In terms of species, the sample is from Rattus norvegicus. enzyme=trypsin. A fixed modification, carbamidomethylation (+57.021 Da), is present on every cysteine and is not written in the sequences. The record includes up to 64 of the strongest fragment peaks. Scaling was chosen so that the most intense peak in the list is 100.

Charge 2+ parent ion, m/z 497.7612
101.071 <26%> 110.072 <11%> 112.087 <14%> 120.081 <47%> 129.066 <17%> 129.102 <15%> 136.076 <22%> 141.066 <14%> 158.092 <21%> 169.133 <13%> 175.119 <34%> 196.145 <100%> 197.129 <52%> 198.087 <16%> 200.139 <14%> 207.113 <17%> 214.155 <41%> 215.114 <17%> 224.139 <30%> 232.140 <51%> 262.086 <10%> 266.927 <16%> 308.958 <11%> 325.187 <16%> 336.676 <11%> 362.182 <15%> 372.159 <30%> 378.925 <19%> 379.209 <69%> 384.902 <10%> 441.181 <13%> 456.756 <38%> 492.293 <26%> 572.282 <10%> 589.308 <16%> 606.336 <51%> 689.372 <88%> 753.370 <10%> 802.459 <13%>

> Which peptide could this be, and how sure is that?
QLM[Oxidation]NLFGR (near certain, 99%)

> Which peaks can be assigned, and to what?
mz,ion
175.119,y1+
232.140,y2+
379.209,y3+
492.293,y4+
606.336,y5+
753.370,y6+
158.092,y1-NH3+
215.114,y2-NH3+
362.182,y3-NH3+
589.308,y5-NH3+
689.372,y6-CH4SO+
802.459,y7-CH4SO+
224.139,b2-H2O+
325.187,b3-CH4SO+
372.159,b3-NH3+
101.071,a1+
214.155,a2+
262.086,int M[Oxidation]N
112.087,immonium R-NH3
120.081,immonium F

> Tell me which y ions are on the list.
y1, y2, y3, y4, y5 and y6.

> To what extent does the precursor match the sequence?
The computed m/z is 497.7606; the error is therefore +1.3 ppm.

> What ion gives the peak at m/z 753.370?
m/z: 753.370 | Ion: y6+ | Description: the last 6 residues (MNLFGR), charge 1+